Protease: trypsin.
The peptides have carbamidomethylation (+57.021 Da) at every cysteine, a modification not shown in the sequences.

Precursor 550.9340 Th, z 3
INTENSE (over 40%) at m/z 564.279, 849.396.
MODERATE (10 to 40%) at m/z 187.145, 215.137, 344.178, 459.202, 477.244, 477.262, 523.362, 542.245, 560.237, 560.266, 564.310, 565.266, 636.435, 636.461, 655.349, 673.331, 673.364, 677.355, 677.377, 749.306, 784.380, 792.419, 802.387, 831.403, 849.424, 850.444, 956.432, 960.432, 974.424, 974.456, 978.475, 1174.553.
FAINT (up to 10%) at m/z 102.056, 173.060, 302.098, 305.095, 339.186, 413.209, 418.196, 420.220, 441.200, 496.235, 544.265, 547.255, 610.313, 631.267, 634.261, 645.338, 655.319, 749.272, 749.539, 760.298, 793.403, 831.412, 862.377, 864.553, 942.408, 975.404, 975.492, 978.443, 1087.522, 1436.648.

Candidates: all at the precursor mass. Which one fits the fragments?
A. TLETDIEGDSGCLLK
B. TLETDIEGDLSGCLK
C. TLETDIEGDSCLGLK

B.

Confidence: confident, 99%
Peak identities: 564.279 -> y5, 477.244 -> y4, 974.424 -> b9, 560.266 -> b5, 802.387 -> b7, 849.424 -> y8, 673.331 -> b6, 187.145 -> a2, 677.355 -> y6, 831.403 -> y8-H2O, 215.137 -> b2, 542.245 -> b5-H2O, 784.380 -> b7-H2O, 344.178 -> b3, 956.432 -> b9-H2O, 1174.553 -> b11, 960.432 -> y9-H2O, 655.319 -> b6-H2O, 645.338 -> a6, 547.255 -> y5-NH3, 1436.648 -> y13, 339.186 -> y6 2+, 302.098 -> int EGD, 420.220 -> y3, 978.443 -> y9, 1087.522 -> b10